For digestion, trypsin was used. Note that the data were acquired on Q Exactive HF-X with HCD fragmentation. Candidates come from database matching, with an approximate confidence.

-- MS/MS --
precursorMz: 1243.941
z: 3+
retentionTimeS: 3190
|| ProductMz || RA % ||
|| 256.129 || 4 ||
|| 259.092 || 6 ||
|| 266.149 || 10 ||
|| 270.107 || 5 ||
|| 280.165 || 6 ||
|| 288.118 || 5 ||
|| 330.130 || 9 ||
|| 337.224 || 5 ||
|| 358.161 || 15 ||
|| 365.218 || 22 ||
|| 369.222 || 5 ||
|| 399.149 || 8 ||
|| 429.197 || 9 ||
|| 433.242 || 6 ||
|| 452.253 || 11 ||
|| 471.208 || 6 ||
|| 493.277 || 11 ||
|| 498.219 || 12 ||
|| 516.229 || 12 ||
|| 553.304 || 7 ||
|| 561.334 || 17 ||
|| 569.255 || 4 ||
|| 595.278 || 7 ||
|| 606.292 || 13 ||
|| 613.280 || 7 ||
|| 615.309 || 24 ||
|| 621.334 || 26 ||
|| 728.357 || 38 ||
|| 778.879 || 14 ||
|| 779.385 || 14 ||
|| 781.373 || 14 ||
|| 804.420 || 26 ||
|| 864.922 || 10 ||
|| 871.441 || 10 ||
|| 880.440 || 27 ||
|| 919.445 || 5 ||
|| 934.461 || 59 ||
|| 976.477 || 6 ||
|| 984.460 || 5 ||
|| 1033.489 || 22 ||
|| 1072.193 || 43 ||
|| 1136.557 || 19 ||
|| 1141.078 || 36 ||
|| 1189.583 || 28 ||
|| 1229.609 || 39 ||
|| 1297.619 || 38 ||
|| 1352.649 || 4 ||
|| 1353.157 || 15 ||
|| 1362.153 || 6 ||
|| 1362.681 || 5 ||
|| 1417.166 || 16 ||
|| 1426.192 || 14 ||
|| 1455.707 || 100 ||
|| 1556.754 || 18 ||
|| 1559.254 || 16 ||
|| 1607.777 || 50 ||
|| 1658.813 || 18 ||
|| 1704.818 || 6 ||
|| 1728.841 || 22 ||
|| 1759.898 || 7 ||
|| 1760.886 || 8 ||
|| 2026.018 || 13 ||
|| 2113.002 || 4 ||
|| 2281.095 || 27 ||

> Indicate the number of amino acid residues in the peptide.
It contains 38 residues.

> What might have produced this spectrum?
VEEASPPAVQQPTDPASPTVATTPEPVGGDAGDKNATK, 0.99

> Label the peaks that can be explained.
int ASP (256.129), int EE (259.092), int PPA (266.149), int EAS-H2O (270.107), int EAS (288.118), int EEA (330.130), b3 (358.161), int PPAV (365.218), b4 (429.197), y4 (433.242), int PPAVQ (493.277), b5-H2O (498.219), b5 (516.229), y5 (561.334), int PTDPAS (569.255), b6-H2O (595.278), b6 (613.280), y13²⁺ (615.309), int PPAVQQ (621.334), y15²⁺ (728.357), y16²⁺ (778.879), y16²⁺ M+1 (779.385), b8 (781.373), y8 (804.420), y18²⁺ (864.922), b9 (880.440), y9 (919.445), y10 (976.477), y11 (1033.489), b11 (1136.557), y24²⁺ (1141.078), y25-H2O²⁺ (1189.583), y13 (1229.609), y27²⁺ (1297.619), y28-H2O²⁺ (1352.649), y28-NH3²⁺ (1353.157), y29-NH3²⁺ (1417.166), y15 (1455.707), y16 (1556.754), y32²⁺ (1559.254), b17 (1704.818), y18 (1728.841), y21 (2026.018)